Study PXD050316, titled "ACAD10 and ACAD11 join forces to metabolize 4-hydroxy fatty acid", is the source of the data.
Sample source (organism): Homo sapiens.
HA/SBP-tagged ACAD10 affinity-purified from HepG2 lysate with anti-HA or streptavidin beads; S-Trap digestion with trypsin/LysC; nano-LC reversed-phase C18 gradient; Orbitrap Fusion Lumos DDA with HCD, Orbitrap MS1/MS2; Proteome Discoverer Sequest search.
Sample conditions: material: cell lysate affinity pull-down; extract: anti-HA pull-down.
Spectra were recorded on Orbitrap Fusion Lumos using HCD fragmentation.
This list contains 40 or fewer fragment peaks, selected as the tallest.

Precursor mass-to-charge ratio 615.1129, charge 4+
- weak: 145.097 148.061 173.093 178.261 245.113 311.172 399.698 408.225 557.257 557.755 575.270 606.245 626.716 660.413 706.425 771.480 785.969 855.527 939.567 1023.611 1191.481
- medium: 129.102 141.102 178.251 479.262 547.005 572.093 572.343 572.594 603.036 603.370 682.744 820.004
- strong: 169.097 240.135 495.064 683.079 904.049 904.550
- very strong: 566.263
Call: TAPAAPAAPAPAEKTPVKKKARKSA, good
PTMs: none | Elemental formula: C109H189N33O31 | Precursor mass error: -0.1 ppm | Cleavages seen: 9 of 24 | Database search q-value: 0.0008 | Protein match: Histone H1.4 (H1-4, P10412) | Position in protein: 4-28 | Neutral mass: 2456.422 Da | Stretches of unproven order: T1-A2, P3-A4, P6-A7, A12-K19, K20-A25
Peak labels: {"145.097": "a2", "173.093": "b2", "240.135": "int. APA", "311.172": "int. APAA", "408.225": "int. PAAPA", "479.262": "int. PAAPAA", "547.005": "y15^3", "572.093": "y23^4", "572.343": "y23^4 M+1", "572.594": "y23^4 M+2", "603.036": "y17^3", "603.370": "y17^3 M+1", "626.716": "y18^3", "660.413": "y6", "682.744": "y20^3", "683.079": "y20^3 M+1", "706.425": "y21^3", "771.480": "y14^2", "820.004": "y15^2", "855.527": "y16^2", "904.049": "y17^2", "904.550": "y17^2 M+1", "939.567": "y18^2", "1023.611": "y20^2"}